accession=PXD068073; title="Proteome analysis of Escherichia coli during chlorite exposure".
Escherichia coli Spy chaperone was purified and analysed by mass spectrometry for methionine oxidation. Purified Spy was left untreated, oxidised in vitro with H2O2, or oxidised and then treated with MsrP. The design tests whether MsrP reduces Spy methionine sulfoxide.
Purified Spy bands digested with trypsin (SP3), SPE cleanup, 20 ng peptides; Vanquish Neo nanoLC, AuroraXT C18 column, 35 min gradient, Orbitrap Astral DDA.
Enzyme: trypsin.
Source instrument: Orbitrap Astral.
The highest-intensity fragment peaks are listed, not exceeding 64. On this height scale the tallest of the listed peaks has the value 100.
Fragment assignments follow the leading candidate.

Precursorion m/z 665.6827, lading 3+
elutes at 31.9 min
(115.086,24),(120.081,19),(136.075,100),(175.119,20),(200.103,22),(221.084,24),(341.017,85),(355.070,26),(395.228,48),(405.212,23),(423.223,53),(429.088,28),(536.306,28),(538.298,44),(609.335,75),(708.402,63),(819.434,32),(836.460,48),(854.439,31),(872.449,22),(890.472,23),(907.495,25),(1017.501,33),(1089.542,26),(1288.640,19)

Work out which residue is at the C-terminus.
R, arginine.

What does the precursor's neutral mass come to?
Take the m/z, subtract 1.00728, multiply what remains by 3, and you get 1994.026 Da.

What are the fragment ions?
175.119 → y1 +R
538.298 → y4 +SLY
609.335 → y5 +A
708.402 → y6 +V
836.460 → y7 +Q
907.495 → y8 +A
423.223 → b4
536.306 → b5 +L
854.439 → b8 +FNG
1017.501 → b9 +Y
819.434 → y7-NH3
890.472 → y8-NH3
405.212 → b4-H2O
395.228 → a4
200.103 → internal AQ
120.081 → imm F
136.075 → imm Y

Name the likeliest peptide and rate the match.
[Gln->pyro-Glu]-QPTLLFNGYAAQVASLYR
Estimated probability: 0.99
Other contenders: none in contention

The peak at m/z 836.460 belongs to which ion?
The peak at m/z 836.460 is y7: the last 7 residues (QVASLYR), charge 1+.